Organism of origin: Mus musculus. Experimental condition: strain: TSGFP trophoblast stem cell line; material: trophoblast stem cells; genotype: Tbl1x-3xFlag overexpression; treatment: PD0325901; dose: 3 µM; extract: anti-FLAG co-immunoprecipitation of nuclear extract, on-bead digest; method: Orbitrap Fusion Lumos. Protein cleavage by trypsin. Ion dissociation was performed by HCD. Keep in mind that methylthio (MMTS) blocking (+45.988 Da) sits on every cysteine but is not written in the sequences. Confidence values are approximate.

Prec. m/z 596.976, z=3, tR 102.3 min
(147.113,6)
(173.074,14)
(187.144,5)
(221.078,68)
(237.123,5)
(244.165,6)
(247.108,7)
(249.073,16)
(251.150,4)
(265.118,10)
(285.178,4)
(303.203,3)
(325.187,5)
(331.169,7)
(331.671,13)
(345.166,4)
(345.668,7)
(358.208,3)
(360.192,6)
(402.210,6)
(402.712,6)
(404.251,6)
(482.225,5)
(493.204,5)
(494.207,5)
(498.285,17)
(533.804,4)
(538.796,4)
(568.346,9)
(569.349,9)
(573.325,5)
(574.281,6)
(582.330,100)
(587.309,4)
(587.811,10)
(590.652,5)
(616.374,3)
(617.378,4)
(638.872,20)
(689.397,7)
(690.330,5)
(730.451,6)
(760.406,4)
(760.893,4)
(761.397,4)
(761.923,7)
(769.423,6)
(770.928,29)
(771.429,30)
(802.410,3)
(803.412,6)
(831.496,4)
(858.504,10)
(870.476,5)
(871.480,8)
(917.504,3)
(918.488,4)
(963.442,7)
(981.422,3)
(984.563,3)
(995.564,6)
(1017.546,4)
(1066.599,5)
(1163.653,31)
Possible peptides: {"CVYTIPAHQNLVTGVK": "99%"}
Modified residues: only the fixed ones | Molecular formula: C79H129N21O22S2 | Theoretical neutral mass: 1787.9062 Da | Backbone bonds with an ion: 11 of 15 | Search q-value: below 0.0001 | From protein: U4/U6 small nuclear ribonucleoprotein Prp4 (Prpf4, Q9DAW6)
Interpreted peaks: 582.330 -> y(11)++ | 221.078 -> a(2) | 1163.653 -> y(11) | 771.429 -> y(14)++ M+1 | 770.928 -> y(14)++ | 638.872 -> y(12)++ | 498.285 -> y(9)++ | 249.073 -> b(2) | 265.118 -> internal YT | 858.504 -> y(8) | 689.397 -> y(13)++ | 247.108 -> internal YT-H2O | 761.923 -> y(14)-H2O++ | 404.251 -> y(4) | 730.451 -> y(7) | 995.564 -> y(9) | 147.113 -> y(1) | 573.325 -> y(11)-H2O++ | 1066.599 -> y(10) | 237.123 -> internal YT-CO | 533.804 -> y(10)++ | 303.203 -> y(3)